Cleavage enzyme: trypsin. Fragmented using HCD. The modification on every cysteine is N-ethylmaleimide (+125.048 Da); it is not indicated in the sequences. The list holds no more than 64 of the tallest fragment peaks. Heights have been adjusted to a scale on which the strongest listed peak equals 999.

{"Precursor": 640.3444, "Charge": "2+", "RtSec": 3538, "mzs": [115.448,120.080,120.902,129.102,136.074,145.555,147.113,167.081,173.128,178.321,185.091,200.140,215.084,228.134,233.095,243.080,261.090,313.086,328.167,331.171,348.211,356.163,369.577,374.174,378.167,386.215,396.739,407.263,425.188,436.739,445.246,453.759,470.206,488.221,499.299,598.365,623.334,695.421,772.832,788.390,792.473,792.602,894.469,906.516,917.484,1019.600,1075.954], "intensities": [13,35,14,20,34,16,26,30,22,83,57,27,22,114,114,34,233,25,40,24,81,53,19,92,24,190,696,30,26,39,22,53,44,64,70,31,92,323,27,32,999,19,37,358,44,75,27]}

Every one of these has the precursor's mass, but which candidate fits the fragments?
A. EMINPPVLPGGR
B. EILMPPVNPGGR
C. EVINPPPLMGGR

Answer: A (EMINPPVLPGGR). Count the b and y ions that match: 14 for A, 2 for B and 0 for C.

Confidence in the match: confident
Peak assignments:
200.140  IN-CO internal
228.134  IN internal
233.095  a2
243.080  b2-H2O
261.090  b2
348.211  y7²⁺
356.163  b3-H2O
374.174  b3
386.215  y4
396.739  y8²⁺
407.263  PPVL internal
445.246  y9-NH3²⁺
453.759  y9²⁺
470.206  b4-H2O
488.221  b4
499.299  y5
598.365  y6
695.421  y7
792.473  y8
894.469  b8
906.516  y9
1019.600  y10